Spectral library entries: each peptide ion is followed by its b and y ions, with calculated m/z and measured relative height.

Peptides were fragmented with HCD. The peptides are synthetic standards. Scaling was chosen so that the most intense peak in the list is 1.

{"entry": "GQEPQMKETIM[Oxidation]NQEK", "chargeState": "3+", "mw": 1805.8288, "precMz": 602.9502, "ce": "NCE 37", "ions": [[147.113,0.200,"y1"],[186.087,1.000,"b2"],[276.155,0.130,"y2"],[315.130,0.180,"b3"],[404.214,0.050,"y3"],[518.257,0.260,"y4"],[568.784,0.070,"y9 2+"],[634.305,0.080,"y10 2+"],[665.292,0.290,"y5"],[698.334,0.060,"y11 2+"],[746.860,0.230,"y12 2+"],[778.376,0.100,"y6"],[811.382,0.020,"y13 2+"],[879.424,0.200,"y7"],[928.419,0.050,"b8"],[1008.467,0.210,"y8"],[1136.562,0.100,"y9"],[1267.602,0.100,"y10"]]}

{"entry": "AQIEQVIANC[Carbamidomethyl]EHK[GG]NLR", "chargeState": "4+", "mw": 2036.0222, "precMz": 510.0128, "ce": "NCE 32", "ions": [[175.119,0.090,"y1"],[200.103,0.190,"b2"],[261.152,0.040,"y5 3+"],[288.203,0.040,"y2"],[313.187,0.100,"b3"],[391.225,0.050,"y5 2+"],[402.246,0.070,"y3"],[442.230,0.110,"b4"],[535.762,0.180,"y7 2+"],[570.288,0.150,"b5"],[592.783,0.260,"y8 2+"],[628.302,1.000,"y9 2+"],[644.384,0.130,"y4"],[669.357,0.110,"b6"],[684.844,0.400,"y10 2+"],[734.378,0.080,"y11 2+"],[781.443,0.120,"y5"],[782.441,0.050,"b7"],[910.485,0.050,"y6"],[1070.516,0.050,"y7"],[1184.559,0.040,"y8"]]}

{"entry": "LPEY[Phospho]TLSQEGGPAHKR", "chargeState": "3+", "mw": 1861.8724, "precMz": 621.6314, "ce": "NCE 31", "ions": [[175.119,0.526,"y1"],[211.144,0.158,"b2"],[220.640,0.053,"y3 2+"],[303.214,0.158,"y2"],[304.685,0.369,"y5 2+"],[333.196,0.263,"y6 2+"],[340.187,0.105,"b3"],[361.706,0.579,"y7 2+"],[426.228,0.211,"y8 2+"],[440.273,0.211,"y3"],[490.257,0.105,"y9 2+"],[511.310,0.105,"y4"],[533.773,0.316,"y10 2+"],[583.216,0.053,"b4"],[590.315,0.105,"y11 2+"],[608.363,0.474,"y5"],[640.839,0.211,"y12 2+"],[665.384,0.316,"y6"],[684.264,0.421,"b5"],[722.406,1.000,"y7"],[762.354,0.421,"y13 2+"],[797.348,0.316,"b6"],[826.875,0.526,"y14 2+"],[851.448,0.474,"y8"],[875.401,0.948,"y15 2+"],[884.380,0.053,"b7"],[979.507,0.105,"y9"],[1012.439,0.053,"b8"],[1066.539,0.105,"y10"]]}

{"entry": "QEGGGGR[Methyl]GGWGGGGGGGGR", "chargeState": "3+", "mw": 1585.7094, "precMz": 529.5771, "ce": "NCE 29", "ions": [[175.119,0.010,"y1"],[202.106,0.020,"y5 2+"],[230.617,0.050,"y6 2+"],[258.108,0.060,"b2"],[259.128,0.060,"y7 2+"],[287.638,0.030,"y8 2+"],[289.162,0.020,"y3"],[316.149,0.030,"y9 2+"],[346.183,0.060,"y4"],[403.205,0.130,"y5"],[409.189,0.010,"y10 2+"],[460.226,0.130,"y6"],[517.248,0.140,"y7"],[551.268,0.010,"y13 2+"],[574.269,0.160,"y8"],[579.779,0.060,"y14 2+"],[608.290,0.130,"y15 2+"],[631.291,0.270,"y9"],[636.801,0.120,"y16 2+"],[656.311,0.020,"b7"],[665.311,1.000,"y17 2+"],[706.806,0.010,"b18 2+"],[729.833,0.190,"y18 2+"],[817.370,0.010,"y10"],[931.413,0.010,"y12"]]}

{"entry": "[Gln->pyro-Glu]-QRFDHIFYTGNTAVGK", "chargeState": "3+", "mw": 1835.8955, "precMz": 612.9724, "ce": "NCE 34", "ions": [[147.113,0.120,"y1"],[204.134,0.280,"y2"],[268.140,0.020,"b2"],[303.203,0.120,"y3"],[334.151,0.480,"b5 2+"],[374.240,0.060,"y4"],[390.693,0.260,"b6 2+"],[464.227,0.150,"b7 2+"],[475.287,0.050,"y5"],[530.236,0.320,"b4"],[545.759,0.060,"b8 2+"],[589.330,0.030,"y6"],[596.283,0.030,"b9 2+"],[624.793,0.040,"b10 2+"],[646.352,0.150,"y7"],[667.295,1.000,"b5"],[681.815,0.110,"b11 2+"],[732.339,0.050,"b12 2+"],[747.400,0.190,"y8"],[767.857,0.010,"b13 2+"],[780.379,0.170,"b6"],[910.463,0.200,"y9"],[927.447,0.100,"b7"],[1057.531,0.160,"y10"],[1090.510,0.030,"b8"]]}

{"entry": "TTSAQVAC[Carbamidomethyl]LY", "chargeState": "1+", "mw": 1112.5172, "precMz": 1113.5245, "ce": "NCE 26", "ions": [[203.103,0.030,"b2"],[290.135,0.020,"b3"],[295.165,0.040,"y2"],[361.172,0.100,"b4"],[455.196,0.190,"y3"],[489.230,0.570,"b5"],[526.233,0.110,"y4"],[588.299,1.000,"b6"],[625.301,0.180,"y5"],[659.336,0.700,"b7"],[753.360,0.210,"y6"],[819.367,0.540,"b8"],[824.397,0.070,"y7"],[911.429,0.050,"y8"],[932.451,0.540,"b9"]]}

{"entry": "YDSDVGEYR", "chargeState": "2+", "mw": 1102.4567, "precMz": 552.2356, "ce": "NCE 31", "ions": [[175.119,0.090,"y1"],[279.098,0.450,"b2"],[312.161,0.010,"y5 2+"],[338.182,0.270,"y2"],[366.130,0.050,"b3"],[467.225,0.050,"y3"],[481.157,0.100,"b4"],[524.246,0.690,"y4"],[580.225,0.010,"b5"],[623.315,0.540,"y5"],[738.342,0.220,"y6"],[825.374,1.000,"y7"],[940.401,0.510,"y8"]]}

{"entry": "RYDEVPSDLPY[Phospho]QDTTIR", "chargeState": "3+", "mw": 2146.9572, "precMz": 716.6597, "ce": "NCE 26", "ions": [[175.119,0.010,"y1"],[389.251,0.010,"y3"],[481.714,0.020,"b8 2+"],[490.298,0.030,"y4"],[537.237,1.000,"y8 2+"],[564.241,0.030,"b4"],[593.779,0.120,"y9 2+"],[605.325,0.020,"y5"],[663.310,0.260,"b5"],[733.384,0.030,"y6"],[743.335,0.090,"y12 2+"],[847.394,0.020,"b7"],[962.421,0.350,"b8"],[976.414,0.050,"y7"],[1073.466,0.360,"y8"],[1075.505,0.340,"b9"],[1186.550,0.010,"y9"]]}

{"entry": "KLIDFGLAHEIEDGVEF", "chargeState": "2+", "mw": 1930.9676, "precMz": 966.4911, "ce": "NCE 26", "ions": [[166.086,0.010,"y1"],[242.186,0.030,"b2"],[295.129,0.080,"y2"],[355.270,0.060,"b3"],[394.197,0.010,"y3"],[451.219,0.020,"y4"],[470.297,0.150,"b4"],[562.809,0.030,"b10 2+"],[566.246,0.030,"y5"],[617.366,0.050,"b5"],[619.351,0.030,"b11 2+"],[674.387,0.020,"b6"],[683.872,0.070,"b12 2+"],[695.288,0.060,"y6"],[741.385,0.210,"b13 2+"],[769.896,0.390,"b14 2+"],[787.471,0.060,"b7"],[808.372,0.030,"y7"],[819.430,0.910,"b15 2+"],[858.508,0.070,"b8"],[883.952,1.000,"b16 2+"],[937.415,0.020,"y8"],[995.567,0.060,"b9"],[1074.474,0.040,"y9"],[1124.610,0.060,"b10"],[1145.511,0.040,"y10"],[1237.694,0.060,"b11"],[1315.616,0.030,"y12"],[1366.737,0.050,"b12"],[1462.685,0.030,"y13"],[1481.763,0.020,"b13"]]}

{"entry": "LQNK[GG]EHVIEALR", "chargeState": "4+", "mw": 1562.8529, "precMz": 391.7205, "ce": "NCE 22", "ions": [[144.605,0.030,"y2 2+"],[175.119,0.260,"y1"],[180.124,0.110,"y3 2+"],[242.150,0.380,"b2"],[288.203,0.610,"y2"],[301.187,0.050,"y5 2+"],[350.721,0.030,"y6 2+"],[359.240,1.000,"y3"],[402.547,0.090,"b9 3+"],[403.563,0.060,"y9 3+"],[419.251,0.060,"y7 2+"],[432.720,0.220,"b6 2+"],[441.577,0.380,"y10 3+"],[482.254,0.380,"b7 2+"],[483.772,0.140,"y8 2+"],[484.264,0.740,"y11 3+"],[488.283,0.710,"y4"],[538.796,0.340,"b8 2+"],[601.367,0.330,"y5"],[603.317,0.210,"b9 2+"],[604.841,0.170,"y9 2+"],[700.435,0.070,"y6"]]}

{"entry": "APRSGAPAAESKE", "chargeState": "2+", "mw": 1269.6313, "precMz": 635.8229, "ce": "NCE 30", "ions": [[276.155,0.330,"y2"],[319.174,0.030,"b7 2+"],[325.198,0.030,"b3"],[354.693,0.060,"b8 2+"],[363.187,0.450,"y3"],[390.212,0.160,"b9 2+"],[454.733,0.160,"b10 2+"],[469.252,0.030,"b5"],[492.230,0.090,"y4"],[498.249,0.100,"b11 2+"],[540.289,0.300,"b6"],[562.296,0.310,"b12 2+"],[563.267,0.070,"y5"],[600.304,0.040,"y12 2+"],[708.379,0.210,"b8"],[731.357,0.120,"y7"],[779.416,0.380,"b9"],[908.458,1.000,"b10"],[946.448,0.040,"y10"],[995.490,0.610,"b11"],[1123.585,0.030,"b12"]]}

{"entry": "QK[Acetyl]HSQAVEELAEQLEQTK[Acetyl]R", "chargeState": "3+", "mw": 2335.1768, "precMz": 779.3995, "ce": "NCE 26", "ions": [[175.119,0.190,"y1"],[326.164,0.030,"b5 2+"],[345.224,0.140,"y2"],[361.683,0.050,"b6 2+"],[411.217,0.030,"b7 2+"],[446.272,0.310,"y3"],[475.738,0.130,"b8 2+"],[540.259,0.700,"b9 2+"],[574.331,0.390,"y4"],[596.801,0.400,"b10 2+"],[632.320,0.310,"b11 2+"],[651.321,0.050,"b5"],[696.841,0.250,"b12 2+"],[703.373,1.000,"y5"],[722.358,0.120,"b6"],[758.386,0.040,"y12 2+"],[760.871,0.260,"b13 2+"],[816.457,0.580,"y6"],[821.426,0.190,"b7"],[944.516,0.390,"y7"],[950.469,0.100,"b8"],[1073.559,0.470,"y8"],[1079.512,0.230,"b9"],[1144.596,0.390,"y9"],[1192.596,0.130,"b10"],[1257.680,0.040,"y10"],[1263.633,0.040,"b11"],[1392.675,0.100,"b12"]]}

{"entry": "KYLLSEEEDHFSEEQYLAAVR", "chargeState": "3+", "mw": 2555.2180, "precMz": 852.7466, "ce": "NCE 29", "ions": [[175.119,0.964,"y1"],[274.187,0.109,"y2"],[292.166,0.255,"b2"],[345.224,0.200,"y3"],[405.250,0.327,"b3"],[416.262,0.382,"y4"],[518.334,0.182,"b4"],[529.346,0.236,"y5"],[622.793,0.655,"b10 2+"],[692.409,0.455,"y6"],[725.360,0.182,"y12 2+"],[782.873,0.218,"y13 2+"],[804.365,0.200,"b13 2+"],[820.468,0.818,"y7"],[847.394,0.709,"y14 2+"],[868.886,0.291,"b14 2+"],[911.916,0.218,"y15 2+"],[932.915,0.182,"b15 2+"],[949.510,0.364,"y8"],[976.437,0.218,"y16 2+"],[992.494,0.164,"b8"],[1019.953,1.000,"y17 2+"],[1076.495,0.800,"y18 2+"],[1078.553,0.255,"y9"],[1107.520,0.364,"b9"],[1133.037,0.746,"y19 2+"],[1165.585,0.982,"y10"],[1214.569,0.637,"y20 2+"],[1312.653,0.327,"y11"]]}